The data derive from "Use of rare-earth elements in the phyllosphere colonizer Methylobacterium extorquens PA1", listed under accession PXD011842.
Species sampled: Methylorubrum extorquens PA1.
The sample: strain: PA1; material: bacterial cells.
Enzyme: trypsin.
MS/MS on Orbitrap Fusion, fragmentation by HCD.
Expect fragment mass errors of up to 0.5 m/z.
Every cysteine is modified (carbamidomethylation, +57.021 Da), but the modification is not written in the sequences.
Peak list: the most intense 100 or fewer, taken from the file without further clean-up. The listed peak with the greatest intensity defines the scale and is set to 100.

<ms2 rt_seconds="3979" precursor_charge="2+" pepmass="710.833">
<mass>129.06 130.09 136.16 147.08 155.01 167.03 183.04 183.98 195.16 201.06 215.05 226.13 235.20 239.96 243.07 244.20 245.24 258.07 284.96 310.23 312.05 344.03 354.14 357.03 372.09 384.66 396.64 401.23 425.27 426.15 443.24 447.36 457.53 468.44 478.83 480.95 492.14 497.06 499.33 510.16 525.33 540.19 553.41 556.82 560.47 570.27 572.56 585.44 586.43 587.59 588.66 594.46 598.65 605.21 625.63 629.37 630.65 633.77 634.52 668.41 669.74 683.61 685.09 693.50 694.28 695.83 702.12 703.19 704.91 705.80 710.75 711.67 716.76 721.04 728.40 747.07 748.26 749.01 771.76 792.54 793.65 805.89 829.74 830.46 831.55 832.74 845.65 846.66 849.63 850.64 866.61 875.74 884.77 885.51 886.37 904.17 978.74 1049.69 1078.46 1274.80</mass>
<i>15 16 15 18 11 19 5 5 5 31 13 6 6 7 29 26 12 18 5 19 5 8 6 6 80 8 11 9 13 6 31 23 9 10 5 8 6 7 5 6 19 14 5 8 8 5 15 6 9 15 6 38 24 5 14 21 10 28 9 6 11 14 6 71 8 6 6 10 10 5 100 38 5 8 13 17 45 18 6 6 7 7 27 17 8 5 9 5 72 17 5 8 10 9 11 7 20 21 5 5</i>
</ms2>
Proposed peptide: [-17.0265]-QMEAEGVVFHYK
How sure: 99%
PTMs: cyclisation to pyroglutamate on the N-terminus
Share of listed intensity explained: 36%
Backbone bonds with an ion: 10 of 11
What each peak is:
136.16,imm Y
147.08,y1+
226.13,b2-NH3+
243.07,b2+
310.23,y2+
354.14,b3-H2O+
372.09,b3+
425.27,b4-H2O+
443.24,b4+
447.36,y3+
594.46,y4+
629.37,b6+
693.50,y5+
702.12,prec-H2O++
728.40,b7+
792.54,y6+
849.63,y7+
850.64,y7+ isotope
978.74,y8+
1049.69,y9+
1274.80,b11+